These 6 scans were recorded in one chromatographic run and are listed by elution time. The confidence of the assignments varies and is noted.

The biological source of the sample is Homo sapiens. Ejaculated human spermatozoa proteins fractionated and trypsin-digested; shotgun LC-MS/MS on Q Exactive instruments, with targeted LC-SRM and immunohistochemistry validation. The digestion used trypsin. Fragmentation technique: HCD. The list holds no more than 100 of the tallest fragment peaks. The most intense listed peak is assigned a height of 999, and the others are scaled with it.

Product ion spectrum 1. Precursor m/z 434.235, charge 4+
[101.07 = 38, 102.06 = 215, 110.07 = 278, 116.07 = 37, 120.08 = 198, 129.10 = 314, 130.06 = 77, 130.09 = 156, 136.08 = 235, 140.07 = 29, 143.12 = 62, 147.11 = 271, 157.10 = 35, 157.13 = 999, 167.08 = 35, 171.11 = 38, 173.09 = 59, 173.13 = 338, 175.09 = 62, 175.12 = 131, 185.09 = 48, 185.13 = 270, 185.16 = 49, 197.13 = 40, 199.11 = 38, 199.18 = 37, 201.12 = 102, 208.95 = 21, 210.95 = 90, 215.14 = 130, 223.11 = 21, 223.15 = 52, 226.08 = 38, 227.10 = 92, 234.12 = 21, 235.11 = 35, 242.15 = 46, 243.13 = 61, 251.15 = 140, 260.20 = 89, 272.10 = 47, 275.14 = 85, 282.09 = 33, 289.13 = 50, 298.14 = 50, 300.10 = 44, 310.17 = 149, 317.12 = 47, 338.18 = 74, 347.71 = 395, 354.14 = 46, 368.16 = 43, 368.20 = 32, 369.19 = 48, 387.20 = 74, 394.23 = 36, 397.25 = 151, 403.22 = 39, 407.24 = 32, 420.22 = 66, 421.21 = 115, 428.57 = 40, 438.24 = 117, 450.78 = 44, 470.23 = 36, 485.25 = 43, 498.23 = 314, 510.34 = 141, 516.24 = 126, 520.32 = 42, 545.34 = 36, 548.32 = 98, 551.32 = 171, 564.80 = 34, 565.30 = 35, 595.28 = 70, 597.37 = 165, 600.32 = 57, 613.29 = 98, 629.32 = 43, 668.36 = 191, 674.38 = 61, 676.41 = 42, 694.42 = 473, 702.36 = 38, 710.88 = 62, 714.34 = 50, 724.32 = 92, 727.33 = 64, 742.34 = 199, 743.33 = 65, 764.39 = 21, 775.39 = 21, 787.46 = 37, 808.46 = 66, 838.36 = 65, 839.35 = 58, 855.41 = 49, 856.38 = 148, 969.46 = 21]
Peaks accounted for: 147.11 is y1, 260.20 is y2, 397.25 is y3, 510.34 is y4, 597.37 is y5, 694.42 is y6, 347.71 is y6(2+), 808.46 is y7, 710.88 is y12(2+), 185.13 is b2, 129.10 is y1-H2O, 130.09 is y1-NH3, 676.41 is y6-H2O, 702.36 is y12-NH3(2+), 157.13 is a2, 338.18 is internal-SLH, 369.19 is internal-ETR-H2O, 387.20 is internal-ETR, 516.24 is internal-ETRE, 548.32 is internal-PSLHL, 102.06 is Imm-E, 110.07 is Imm-H
Suggested sequence: ALETREPENPSLHLK
Confidence: firm
Alternative assignments: none in contention
Modifications: none | Chemical formula: C75H124N22O25 | Protein match: Tetratricopeptide repeat protein 21A (TTC21A, Q8NDW8) | Protein positions: 286-300

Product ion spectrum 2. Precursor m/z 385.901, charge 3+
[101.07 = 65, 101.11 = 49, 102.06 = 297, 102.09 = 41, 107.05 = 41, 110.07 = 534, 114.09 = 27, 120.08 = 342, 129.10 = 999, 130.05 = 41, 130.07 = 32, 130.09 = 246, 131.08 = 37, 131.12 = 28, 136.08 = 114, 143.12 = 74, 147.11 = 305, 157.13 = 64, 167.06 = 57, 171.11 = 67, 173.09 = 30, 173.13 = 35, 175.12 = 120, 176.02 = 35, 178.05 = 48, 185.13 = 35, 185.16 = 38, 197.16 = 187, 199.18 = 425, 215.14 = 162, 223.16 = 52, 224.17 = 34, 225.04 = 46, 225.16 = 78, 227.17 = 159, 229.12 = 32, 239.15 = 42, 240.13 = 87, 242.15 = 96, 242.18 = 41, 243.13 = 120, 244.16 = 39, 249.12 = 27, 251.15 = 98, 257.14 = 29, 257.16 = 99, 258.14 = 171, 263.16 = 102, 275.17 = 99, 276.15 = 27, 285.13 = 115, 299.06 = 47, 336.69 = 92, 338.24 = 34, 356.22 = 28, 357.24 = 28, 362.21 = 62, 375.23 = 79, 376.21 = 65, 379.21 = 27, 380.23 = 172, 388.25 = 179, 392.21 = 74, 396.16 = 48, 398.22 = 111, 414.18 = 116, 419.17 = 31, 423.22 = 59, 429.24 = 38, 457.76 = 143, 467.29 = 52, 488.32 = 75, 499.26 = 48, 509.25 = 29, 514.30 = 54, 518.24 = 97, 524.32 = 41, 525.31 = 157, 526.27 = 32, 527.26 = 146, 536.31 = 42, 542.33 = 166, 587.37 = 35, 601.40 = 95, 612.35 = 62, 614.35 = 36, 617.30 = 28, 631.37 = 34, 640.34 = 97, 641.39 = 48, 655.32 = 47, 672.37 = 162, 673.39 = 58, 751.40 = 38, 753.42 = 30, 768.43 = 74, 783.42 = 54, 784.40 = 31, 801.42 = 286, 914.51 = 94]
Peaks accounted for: 147.11 is y1, 275.17 is y2, 388.25 is y3, 525.31 is y4, 263.16 is y4(2+), 336.69 is y5(2+), 801.42 is y6, 914.51 is y7, 457.76 is y7(2+), 514.30 is y8(2+), 242.18 is b2, 631.37 is b5, 768.43 is b6, 129.10 is y1-H2O, 130.09 is y1-NH3, 257.16 is y2-H2O, 258.14 is y2-NH3, 783.42 is y6-H2O, 784.40 is y6-NH3, 392.21 is y6-H2O(2+), 224.17 is b2-H2O, 225.16 is b2-NH3, 338.24 is b3-NH3, 467.29 is b4-NH3, 614.35 is b5-NH3, 751.40 is b6-NH3, 376.21 is b6-NH3(2+), 101.11 is a1, 380.23 is prec-NH3(3+), 356.22 is internal-LLE, 379.21 is internal-HIQ, 396.16 is internal-EFH-H2O, 398.22 is internal-FHI, 414.18 is internal-EFH, 526.27 is internal-FHIQ, 527.26 is internal-LEFH, 101.07 is Imm-Q, 102.06 is Imm-E, 110.07 is Imm-H, 120.08 is Imm-F
Suggested sequence: KLLEFHIQK
Confidence: firm
Alternative assignments: none in contention
Modifications: none | Chemical formula: C55H90N14O13

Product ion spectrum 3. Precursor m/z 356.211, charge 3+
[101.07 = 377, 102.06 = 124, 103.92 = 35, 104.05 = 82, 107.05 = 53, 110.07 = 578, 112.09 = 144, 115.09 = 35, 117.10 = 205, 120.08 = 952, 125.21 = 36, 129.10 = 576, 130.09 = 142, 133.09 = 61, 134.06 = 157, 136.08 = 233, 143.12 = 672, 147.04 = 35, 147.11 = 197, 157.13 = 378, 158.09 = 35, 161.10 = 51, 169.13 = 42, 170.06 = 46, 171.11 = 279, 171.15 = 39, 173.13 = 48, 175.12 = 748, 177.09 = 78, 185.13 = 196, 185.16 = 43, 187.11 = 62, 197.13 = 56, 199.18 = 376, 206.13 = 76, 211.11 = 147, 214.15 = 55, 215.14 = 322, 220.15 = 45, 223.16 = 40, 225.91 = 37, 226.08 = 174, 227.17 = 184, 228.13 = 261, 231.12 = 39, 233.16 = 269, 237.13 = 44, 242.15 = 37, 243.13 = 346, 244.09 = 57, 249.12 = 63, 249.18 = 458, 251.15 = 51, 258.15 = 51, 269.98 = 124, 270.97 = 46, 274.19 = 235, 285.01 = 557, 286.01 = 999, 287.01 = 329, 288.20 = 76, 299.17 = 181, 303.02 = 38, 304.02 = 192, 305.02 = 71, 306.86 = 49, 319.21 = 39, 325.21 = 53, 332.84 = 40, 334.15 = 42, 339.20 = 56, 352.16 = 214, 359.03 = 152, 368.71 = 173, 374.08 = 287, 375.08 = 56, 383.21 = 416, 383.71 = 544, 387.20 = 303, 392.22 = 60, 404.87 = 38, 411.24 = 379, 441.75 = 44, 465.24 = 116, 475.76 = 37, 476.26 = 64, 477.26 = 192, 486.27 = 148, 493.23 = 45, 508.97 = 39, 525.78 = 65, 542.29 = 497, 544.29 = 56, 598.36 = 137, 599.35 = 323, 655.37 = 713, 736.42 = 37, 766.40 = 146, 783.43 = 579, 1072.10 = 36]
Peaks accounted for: 175.12 is y1, 274.19 is y2, 411.24 is y3, 206.13 is y3(2+), 542.29 is y4, 655.37 is y5, 783.43 is y6, 392.22 is y6(2+), 441.75 is y7(2+), 185.13 is b2, 158.09 is y1-NH3, 766.40 is y6-NH3, 383.71 is y6-NH3(2+), 157.13 is a2, 299.17 is internal-AVQ, 101.07 is Imm-Q, 104.05 is Imm-M, 110.07 is Imm-H, 112.09 is Imm-R-NH3
Suggested sequence: IAVQLMHVR
Confidence: firm
Alternative assignments: none in contention
Modifications: none | Chemical formula: C47H83N15O11S | Protein match: Sperm flagellar protein 2 (SPEF2, Q9C093) | Protein positions: 348-356

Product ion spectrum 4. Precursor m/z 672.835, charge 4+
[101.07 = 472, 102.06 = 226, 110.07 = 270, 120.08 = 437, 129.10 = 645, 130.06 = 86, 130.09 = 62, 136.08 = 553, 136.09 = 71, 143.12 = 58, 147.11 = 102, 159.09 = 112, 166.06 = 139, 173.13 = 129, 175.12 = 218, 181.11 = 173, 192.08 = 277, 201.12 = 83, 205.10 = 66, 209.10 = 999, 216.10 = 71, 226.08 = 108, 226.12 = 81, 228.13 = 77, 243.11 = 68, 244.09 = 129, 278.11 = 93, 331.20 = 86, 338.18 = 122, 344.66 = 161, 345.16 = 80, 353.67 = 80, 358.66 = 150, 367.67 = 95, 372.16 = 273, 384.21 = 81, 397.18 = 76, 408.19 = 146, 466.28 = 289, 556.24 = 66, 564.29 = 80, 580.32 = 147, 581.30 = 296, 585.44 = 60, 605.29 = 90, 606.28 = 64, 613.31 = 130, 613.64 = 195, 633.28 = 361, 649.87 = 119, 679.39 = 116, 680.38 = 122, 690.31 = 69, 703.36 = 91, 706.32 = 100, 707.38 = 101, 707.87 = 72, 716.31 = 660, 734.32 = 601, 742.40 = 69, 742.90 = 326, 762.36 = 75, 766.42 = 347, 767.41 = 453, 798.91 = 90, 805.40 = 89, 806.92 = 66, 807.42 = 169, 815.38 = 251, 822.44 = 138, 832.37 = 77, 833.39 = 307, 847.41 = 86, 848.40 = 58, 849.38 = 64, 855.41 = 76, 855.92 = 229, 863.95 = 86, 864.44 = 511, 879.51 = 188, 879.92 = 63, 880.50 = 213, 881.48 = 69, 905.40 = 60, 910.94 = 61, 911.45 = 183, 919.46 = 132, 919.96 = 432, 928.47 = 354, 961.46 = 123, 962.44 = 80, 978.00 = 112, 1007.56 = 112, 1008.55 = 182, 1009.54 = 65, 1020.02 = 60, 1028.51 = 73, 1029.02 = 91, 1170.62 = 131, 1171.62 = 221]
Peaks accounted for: 175.12 is y1, 338.18 is y2, 466.28 is y3, 580.32 is y4, 679.39 is y5, 766.42 is y6, 879.51 is y7, 1007.56 is y8, 1170.62 is y9, 649.87 is y10(2+), 707.38 is y11(2+), 742.90 is y12(2+), 807.42 is y13(2+), 864.44 is y14(2+), 928.47 is y15(2+), 978.00 is y16(2+), 209.10 is b2, 372.16 is b3, 633.28 is b6, 734.32 is b7, 367.67 is b7(2+), 833.39 is b8, 961.46 is b9, 905.40 is b16(2+), 798.91 is y13-NH3(2+), 855.92 is y14-NH3(2+), 919.46 is y15-H2O(2+), 919.96 is y15-NH3(2+), 1020.02 is y17-NH3(2+), 716.31 is b7-H2O, 358.66 is b7-H2O(2+), 815.38 is b8-H2O, 408.19 is b8-H2O(2+), 832.37 is b15-H2O(2+), 181.11 is a2, 805.40 is a8, 173.13 is internal-TV-CO, 201.12 is internal-TV, 216.10 is internal-NE-CO, 226.08 is internal-NE-H2O, 228.13 is internal-VQ, 243.11 is internal-QN, 244.09 is internal-NE, 278.11 is internal-YGG, 101.07 is Imm-Q, 102.06 is Imm-E, 110.07 is Imm-H, 120.08 is Imm-F, 136.08 is Imm-Y
Suggested sequence: AHYGGFTVQNEAN(deam)KYQISVNKYR
Confidence: fair
Alternative assignments: AHYGGFTVQNEANKYQISVN(deam)KYR (speculative); AHYGGFTVQNEANKYQ(deam)ISVNKYR (speculative)
Positional isomers that this scan does not fully resolve.
Protein match: Fibrinogen beta chain (FGB, P02675) | Protein positions: 354-376

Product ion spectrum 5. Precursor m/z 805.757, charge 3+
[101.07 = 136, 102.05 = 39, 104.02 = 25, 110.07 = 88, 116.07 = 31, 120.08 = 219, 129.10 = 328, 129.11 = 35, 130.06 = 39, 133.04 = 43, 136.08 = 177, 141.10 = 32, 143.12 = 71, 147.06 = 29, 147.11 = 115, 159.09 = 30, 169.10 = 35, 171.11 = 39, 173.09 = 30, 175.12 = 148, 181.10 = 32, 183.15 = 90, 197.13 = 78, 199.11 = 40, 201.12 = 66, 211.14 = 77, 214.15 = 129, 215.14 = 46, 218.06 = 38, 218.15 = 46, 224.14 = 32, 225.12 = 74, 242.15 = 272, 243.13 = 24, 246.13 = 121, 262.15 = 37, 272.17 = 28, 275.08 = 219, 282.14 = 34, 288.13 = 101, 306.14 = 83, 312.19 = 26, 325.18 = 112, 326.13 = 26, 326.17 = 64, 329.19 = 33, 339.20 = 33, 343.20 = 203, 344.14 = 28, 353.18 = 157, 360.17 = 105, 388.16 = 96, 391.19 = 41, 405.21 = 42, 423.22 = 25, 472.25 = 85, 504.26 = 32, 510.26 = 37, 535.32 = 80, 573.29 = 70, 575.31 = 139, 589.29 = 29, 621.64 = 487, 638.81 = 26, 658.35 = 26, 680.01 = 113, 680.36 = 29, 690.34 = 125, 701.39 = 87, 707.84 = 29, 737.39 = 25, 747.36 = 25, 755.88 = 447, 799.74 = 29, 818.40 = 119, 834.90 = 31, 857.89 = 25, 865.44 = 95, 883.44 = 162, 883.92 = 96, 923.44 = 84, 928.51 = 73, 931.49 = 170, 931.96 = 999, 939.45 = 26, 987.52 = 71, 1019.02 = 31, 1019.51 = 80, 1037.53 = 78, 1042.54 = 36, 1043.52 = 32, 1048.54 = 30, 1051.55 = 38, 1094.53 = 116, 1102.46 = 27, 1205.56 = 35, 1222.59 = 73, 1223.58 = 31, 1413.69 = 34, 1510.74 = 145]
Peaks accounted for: 175.12 is y1, 472.25 is y4, 573.29 is y5, 701.39 is y6, 928.51 is y8, 1043.52 is y9, 1413.69 is y13, 1510.74 is y14, 755.88 is y14(2+), 834.90 is y16(2+), 883.44 is y17(2+), 931.96 is y18(2+), 242.15 is b2, 343.20 is b3, 747.36 is y14-NH3(2+), 923.44 is y18-NH3(2+), 224.14 is b2-H2O, 225.12 is b2-NH3, 325.18 is b3-H2O, 326.17 is b3-NH3, 423.22 is b4-NH3, 535.32 is b5-H2O, 101.07 is a1, 214.15 is a2, 799.74 is prec-H2O(3+), 282.14 is internal-PPS, 312.19 is internal-LTP, 353.18 is internal-PPSA, 102.05 is Imm-E, 129.11 is Imm-R
Suggested sequence: QLTPLPPSAPPSADDNIKTPAER
Confidence: firm
Alternative assignments: none in contention
Modifications: none | Chemical formula: C105H171N29O36

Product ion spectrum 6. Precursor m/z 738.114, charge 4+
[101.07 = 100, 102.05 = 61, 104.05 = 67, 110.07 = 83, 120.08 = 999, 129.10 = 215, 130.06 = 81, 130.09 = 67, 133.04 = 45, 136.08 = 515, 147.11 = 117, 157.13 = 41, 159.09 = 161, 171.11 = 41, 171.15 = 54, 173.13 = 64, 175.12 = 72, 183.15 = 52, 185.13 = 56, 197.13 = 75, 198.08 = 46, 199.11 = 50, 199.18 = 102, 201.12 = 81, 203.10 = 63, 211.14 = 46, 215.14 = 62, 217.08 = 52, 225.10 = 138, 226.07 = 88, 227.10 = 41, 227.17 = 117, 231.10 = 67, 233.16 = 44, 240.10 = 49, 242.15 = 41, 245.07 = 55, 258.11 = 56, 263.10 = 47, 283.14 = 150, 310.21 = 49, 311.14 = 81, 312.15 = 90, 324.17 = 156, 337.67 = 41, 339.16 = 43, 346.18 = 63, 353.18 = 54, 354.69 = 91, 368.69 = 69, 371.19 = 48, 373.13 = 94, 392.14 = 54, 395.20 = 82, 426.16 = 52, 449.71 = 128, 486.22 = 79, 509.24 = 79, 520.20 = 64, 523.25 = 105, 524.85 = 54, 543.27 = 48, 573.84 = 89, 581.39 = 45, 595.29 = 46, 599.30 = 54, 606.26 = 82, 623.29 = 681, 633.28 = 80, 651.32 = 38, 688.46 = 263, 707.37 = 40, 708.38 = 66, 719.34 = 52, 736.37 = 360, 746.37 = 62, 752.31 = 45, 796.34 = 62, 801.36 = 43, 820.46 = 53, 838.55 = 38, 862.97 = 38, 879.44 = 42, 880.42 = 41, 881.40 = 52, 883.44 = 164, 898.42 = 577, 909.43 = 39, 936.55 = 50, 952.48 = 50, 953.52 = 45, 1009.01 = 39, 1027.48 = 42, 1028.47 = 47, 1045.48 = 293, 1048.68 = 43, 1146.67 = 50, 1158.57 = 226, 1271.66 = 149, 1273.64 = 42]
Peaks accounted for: 147.11 is y1, 543.27 is y4, 801.36 is y7, 898.42 is y8, 449.71 is y8(2+), 1045.48 is y9, 523.25 is y9(2+), 1158.57 is y10, 1271.66 is y11, 225.10 is b2, 324.17 is b3, 395.20 is b4, 509.24 is b5, 623.29 is b6, 312.15 is b6(2+), 736.37 is b7, 368.69 is b7(2+), 883.44 is b8, 129.10 is y1-H2O, 130.09 is y1-NH3, 881.40 is y8-NH3, 1027.48 is y9-H2O, 606.26 is b6-NH3, 595.29 is a6, 708.38 is a7, 171.11 is internal-VA, 199.18 is internal-II-CO, 217.08 is internal-DE-CO, 227.17 is internal-II, 240.10 is internal-EQ-H2O, 242.15 is internal-QI, 245.07 is internal-DE, 258.11 is internal-EQ, 263.10 is internal-FD, 283.14 is internal-FY-CO, 311.14 is internal-FY, 353.18 is internal-EQI-H2O, 371.19 is internal-EQI, 373.13 is internal-DEQ, 392.14 is internal-FDE, 426.16 is internal-YFD, 486.22 is internal-DEQI, 520.20 is internal-FDEQ, 101.07 is Imm-Q, 102.05 is Imm-E, 110.07 is Imm-H, 120.08 is Imm-F, 133.04 is Imm-C(cam), 136.08 is Imm-Y, 1028.47 is y9-H2O M+1
Suggested sequence: SHVANNIFYFDEQIIIFPSGNHC(cam)VK
Confidence: firm
Alternative assignments: none in contention
Modifications: carbamidomethylation on C23 | Chemical formula: C135H197N35O38S | Protein match: Cilia- and flagella-associated protein 57 (CFAP57, Q96MR6) | Protein positions: 16-40